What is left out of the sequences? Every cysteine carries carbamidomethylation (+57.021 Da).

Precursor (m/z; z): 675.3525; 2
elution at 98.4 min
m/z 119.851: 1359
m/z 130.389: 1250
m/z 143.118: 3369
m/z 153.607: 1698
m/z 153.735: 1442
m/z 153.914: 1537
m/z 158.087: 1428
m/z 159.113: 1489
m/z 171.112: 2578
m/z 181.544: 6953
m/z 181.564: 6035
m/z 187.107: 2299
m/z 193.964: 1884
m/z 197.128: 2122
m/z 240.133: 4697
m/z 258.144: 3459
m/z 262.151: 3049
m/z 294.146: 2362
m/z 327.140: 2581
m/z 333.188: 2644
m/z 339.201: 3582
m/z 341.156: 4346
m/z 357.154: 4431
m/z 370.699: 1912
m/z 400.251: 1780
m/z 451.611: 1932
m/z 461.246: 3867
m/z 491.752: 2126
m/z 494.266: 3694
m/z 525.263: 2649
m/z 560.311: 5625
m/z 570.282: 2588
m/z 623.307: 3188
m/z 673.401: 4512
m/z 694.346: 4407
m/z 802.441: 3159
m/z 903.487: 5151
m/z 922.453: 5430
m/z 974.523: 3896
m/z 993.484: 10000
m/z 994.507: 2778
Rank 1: GLSVADLAESIM[Oxidation]K
Estimated probability: 0.99
PTMs: oxidation on M12; Elemental formula: C57H100N14O21S; Theoretical neutral mass: 1348.6908 Da; Intensity explained: 37%; Bonds covered: 8 of 12; Organism: Mus musculus; Observed mass: 1348.690 Da
Fragment ions: 294.146 y2; 494.266 y4; 623.307 y5; 694.346 y6; 922.453 y8; 993.484 y9; 171.112 b2; 258.144 b3; 240.133 b3-H2O; 339.201 b4-H2O; 525.263 b6-H2O; 143.118 a2

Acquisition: Sample: Mus musculus. Conditions of this sample: strain: immortalized bone-marrow-derived macrophages (iBMDM); material: cells; genotype: AOAH knockout; treatment: Pam3CSK4 priming then transfected Kdo2-lipid A (double stimulation); time: 6 h priming then 24 h transfection. The digestion used trypsin. Run on LTQ Orbitrap Elite, fragmented with HCD.